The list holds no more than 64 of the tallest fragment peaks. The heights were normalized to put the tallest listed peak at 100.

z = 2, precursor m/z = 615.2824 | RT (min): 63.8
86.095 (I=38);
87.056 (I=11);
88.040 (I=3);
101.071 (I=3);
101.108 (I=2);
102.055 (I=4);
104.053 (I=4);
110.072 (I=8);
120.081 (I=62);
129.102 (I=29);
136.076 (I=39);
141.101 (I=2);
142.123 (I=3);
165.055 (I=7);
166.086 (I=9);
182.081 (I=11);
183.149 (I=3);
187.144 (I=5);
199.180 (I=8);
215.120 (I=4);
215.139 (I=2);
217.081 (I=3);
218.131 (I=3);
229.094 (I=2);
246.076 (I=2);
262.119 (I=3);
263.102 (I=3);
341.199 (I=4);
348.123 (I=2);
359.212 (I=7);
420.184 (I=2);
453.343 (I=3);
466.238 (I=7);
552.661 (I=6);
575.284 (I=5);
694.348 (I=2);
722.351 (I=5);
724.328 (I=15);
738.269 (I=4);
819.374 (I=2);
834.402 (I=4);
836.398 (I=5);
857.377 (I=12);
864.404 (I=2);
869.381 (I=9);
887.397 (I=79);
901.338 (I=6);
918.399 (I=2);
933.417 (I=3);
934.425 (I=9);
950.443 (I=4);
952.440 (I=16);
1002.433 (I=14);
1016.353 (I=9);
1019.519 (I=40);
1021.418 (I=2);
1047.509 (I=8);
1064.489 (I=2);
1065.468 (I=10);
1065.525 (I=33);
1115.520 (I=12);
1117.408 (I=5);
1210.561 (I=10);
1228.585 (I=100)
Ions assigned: 166.086 [y1 +F], 359.212 [b3 +KVM], 575.284 [b5 +SE], 722.351 [b6 +F], 836.398 [b7 +N], 950.443 [b8 +N], 1064.489 [b9 +N], 262.119 [y2-H2O], 263.102 [y2-NH3], 341.199 [b3-H2O], 819.374 [b7-NH3], 933.417 [b8-NH3], 101.108 [a1], 87.056 [Imm-N], 102.055 [Imm-E], 104.053 [Imm-M], 120.081 [Imm-F]
Peptide call: KVMSEFNNNF
Estimated confidence: near certain
Molecular formula: C54H80N14O17S
Monoisotopic mass: 1228.5547 Da
Precursor mass error: -3.6 ppm
Backbone bonds with an ion: 6 of 9
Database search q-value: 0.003
From protein: CD63 antigen (CD63, P08962)
Position in protein: 110-119
Organism: Homo sapiens
Order not shown by the fragments: K1-M3, S4-E5

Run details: Species: Homo sapiens. Conditions of this sample: extract: MHC class I immunoprecipitated peptides. There was no protease digestion in this experiment. Source instrument: orbitrap.